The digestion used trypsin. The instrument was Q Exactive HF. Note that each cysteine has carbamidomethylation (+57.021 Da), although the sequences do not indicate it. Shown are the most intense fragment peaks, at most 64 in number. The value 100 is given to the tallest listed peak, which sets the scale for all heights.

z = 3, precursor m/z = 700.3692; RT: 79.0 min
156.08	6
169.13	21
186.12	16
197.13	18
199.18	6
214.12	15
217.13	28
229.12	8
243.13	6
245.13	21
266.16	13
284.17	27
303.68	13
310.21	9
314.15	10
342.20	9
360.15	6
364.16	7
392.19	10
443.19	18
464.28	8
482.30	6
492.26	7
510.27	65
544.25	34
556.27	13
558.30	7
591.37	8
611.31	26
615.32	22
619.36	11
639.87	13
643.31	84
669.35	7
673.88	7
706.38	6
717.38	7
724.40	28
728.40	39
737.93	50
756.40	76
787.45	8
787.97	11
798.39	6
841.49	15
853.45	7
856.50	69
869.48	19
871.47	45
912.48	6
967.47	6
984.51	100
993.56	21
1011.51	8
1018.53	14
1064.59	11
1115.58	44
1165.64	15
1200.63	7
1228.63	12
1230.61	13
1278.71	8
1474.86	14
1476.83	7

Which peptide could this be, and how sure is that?
- RSENGVIIDPFFLTPEHK	99%

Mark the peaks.
b(9) 984.51 | b(6) 643.31 | b(7) 756.40 | y(4) 510.27 | y(7) 871.47 | y(9) 1115.58 | a(7) 728.40 | b(5) 544.25 | PF-CO internal 217.13 | y(6) 724.40 | y(2) 284.17 | y(5) 611.31 | a(6) 615.32 | PF internal 245.13 | b(8) 869.48 | a(8) 841.49 | y(8) 1018.53 | y(2)-H2O 266.16 | y(10) 1230.61 | b(11) 1228.63 | PFF internal 392.19 | IID internal 342.20 | ID internal 229.12 | y(9)++ 558.30 | y(7)-H2O 853.45 | y(4)-H2O 492.26 | PEH internal 364.16 | a(11) 1200.63 | DPF internal 360.15 | b(9)-NH3 967.47 | y(6)-H2O 706.38
Looks chimeric with: NAQEILENVNVVPVLTAHPTQVQRK [z=4] - b(3) 314.15 | b(4) 443.19 | b(5) 556.27 | b(6) 669.35 | b(7) 798.39 | y(7) 856.50 | y(8) 993.56 | b(9) 1011.51 | y(9) 1064.59 | y(10) 1165.64